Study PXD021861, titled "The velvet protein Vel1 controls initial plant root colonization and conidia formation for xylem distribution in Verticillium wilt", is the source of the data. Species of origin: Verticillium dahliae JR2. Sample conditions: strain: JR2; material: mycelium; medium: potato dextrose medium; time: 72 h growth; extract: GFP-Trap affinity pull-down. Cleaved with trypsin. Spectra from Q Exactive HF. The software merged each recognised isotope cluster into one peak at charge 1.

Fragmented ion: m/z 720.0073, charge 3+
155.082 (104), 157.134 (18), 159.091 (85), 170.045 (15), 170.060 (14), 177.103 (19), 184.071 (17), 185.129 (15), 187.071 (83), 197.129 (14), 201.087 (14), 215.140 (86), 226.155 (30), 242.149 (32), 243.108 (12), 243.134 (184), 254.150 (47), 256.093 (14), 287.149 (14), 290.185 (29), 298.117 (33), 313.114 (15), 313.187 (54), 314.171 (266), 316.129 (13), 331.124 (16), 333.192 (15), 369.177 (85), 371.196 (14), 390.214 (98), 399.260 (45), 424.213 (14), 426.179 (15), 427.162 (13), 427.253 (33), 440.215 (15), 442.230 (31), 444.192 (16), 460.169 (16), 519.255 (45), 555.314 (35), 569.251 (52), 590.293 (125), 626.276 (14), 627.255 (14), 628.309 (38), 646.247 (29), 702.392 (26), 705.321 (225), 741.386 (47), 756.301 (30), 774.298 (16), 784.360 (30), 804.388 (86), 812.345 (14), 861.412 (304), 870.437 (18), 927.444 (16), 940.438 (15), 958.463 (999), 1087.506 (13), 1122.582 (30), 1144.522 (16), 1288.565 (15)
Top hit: LEAIQWEGSGEPGVDAEGWK (firm, 99%)
PTMs: none
Precursor mass error: -0.6 ppm
Backbone bonds with an ion: 16 of 19
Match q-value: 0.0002
Observed mass: 2157.000 Da
Order taken from the database: L1-E2, G8-S9, W19-K20
Peaks accounted for:
y9	958.463
y8	861.412
b3	314.171
y6	705.321
b2	243.134
y5	590.293
int(PG)	155.082
y3	390.214
y7	804.388
a2	215.140
int(PGVD)	369.177
imm(W)	159.091
int(EG)	187.071
int(AIQ)	313.187
b6	741.386
int(PGV)	254.150
a4	399.260
y4	519.255
b5	555.314
int(WE-H2O)	298.117
b4	427.253
int(IQ)	242.149
int(EAIQ)	442.230
b7	870.437
int(AI-CO)	157.134
y11	1144.522
int(EGSG)	331.124
y13	1288.565
int(PGVDA)	440.215
y2	333.192
int(AI)	185.129
int(EA)	201.087
int(WE)	316.129
y10	1087.506